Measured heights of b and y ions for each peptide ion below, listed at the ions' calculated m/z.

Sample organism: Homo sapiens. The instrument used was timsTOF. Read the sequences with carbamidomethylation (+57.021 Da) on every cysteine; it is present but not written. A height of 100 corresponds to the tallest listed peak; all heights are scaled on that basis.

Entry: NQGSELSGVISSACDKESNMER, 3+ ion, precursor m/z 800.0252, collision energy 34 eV
243.109 ... 74 b2+
447.211 ... 100 y7++
516.205 ... 34 b5+
584.740 ... 37 y9++
707.290 ... 48 y12++
765.320 ... 80 y6+
872.411 ... 44 b9+
885.393 ... 17 y16++
893.415 ... 17 y7+
941.935 ... 47 y17++
1006.457 ... 79 y18++
1078.483 ... 57 y20++
1112.478 ... 41 b21++
1168.472 ... 53 y9+
1413.573 ... 20 y12+

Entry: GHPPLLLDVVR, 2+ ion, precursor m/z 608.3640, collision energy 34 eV
292.140 ... 100 b3+
488.283 ... 36 y4+
502.277 ... 60 b5+
601.367 ... 53 y5+
714.451 ... 77 y6+
827.535 ... 45 y7+
843.472 ... 67 b8+
924.588 ... 99 y8+
1021.640 ... 36 y9+

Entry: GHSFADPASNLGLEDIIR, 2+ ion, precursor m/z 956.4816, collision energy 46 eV
429.188 ... 68 b4+
500.225 ... 43 b5+
615.252 ... 100 b6+
758.441 ... 56 y6+
783.342 ... 41 b8+
1097.501 ... 15 b11+
1297.711 ... 40 y12+

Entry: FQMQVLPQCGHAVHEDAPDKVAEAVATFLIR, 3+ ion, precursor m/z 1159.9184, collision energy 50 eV
276.134 ... 69 b2+
535.233 ... 23 b4+
634.302 ... 27 b5+
649.403 ... 44 y5+
659.398 ... 58 y12++
720.440 ... 31 y6+
747.386 ... 37 b6+
765.438 ... 86 y14++
890.546 ... 17 y8+
1019.588 ... 40 y9+
1090.625 ... 100 y10+
1145.031 ... 36 b20++
1366.185 ... 8 y25++

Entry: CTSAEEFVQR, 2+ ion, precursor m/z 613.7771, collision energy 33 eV
303.178 ... 97 y2+
349.118 ... 57 b3+
402.246 ... 65 y3+
420.155 ... 61 b4+
549.197 ... 58 b5+
549.314 ... 39 y4+
678.357 ... 100 y5+
807.400 ... 60 y6+
878.437 ... 50 y7+
965.469 ... 63 y8+
1066.516 ... 91 y9+